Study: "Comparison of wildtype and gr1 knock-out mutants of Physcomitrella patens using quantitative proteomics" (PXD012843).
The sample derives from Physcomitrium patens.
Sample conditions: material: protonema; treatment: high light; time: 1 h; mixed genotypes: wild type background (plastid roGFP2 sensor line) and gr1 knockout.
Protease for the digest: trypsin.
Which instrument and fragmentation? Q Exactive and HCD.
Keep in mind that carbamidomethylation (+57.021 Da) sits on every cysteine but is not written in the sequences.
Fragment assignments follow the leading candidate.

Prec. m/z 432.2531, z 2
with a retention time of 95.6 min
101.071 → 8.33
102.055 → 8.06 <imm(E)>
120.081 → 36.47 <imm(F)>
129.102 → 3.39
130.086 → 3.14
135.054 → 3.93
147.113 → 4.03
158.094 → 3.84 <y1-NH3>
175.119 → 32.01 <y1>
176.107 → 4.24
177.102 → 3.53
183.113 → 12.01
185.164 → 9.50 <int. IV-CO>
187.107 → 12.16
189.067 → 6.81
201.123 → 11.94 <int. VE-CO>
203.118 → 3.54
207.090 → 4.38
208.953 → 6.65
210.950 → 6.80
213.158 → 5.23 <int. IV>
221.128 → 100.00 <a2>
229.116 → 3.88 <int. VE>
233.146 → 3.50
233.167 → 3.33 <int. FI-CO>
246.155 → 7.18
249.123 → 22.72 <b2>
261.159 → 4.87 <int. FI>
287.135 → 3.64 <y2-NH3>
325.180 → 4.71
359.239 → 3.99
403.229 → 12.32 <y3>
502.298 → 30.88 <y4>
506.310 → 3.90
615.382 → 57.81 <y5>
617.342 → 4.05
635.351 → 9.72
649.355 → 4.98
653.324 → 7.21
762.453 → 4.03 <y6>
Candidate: TFIVVER [high, 99%]
PTMs: none | Molecular formula: C40H66N10O11 | Calculated monoisotopic mass: 862.4913 Da | Error: +0.5 ppm | Matched intensity: 73% | Backbone bonds with an ion: 5 of 6 | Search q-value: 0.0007 | Protein match: Small ribosomal subunit protein uS17c (LOC112277548, A0A2K1L7Z0) | Protein's organism: Physcomitrium patens | Observed mass: 862.492 Da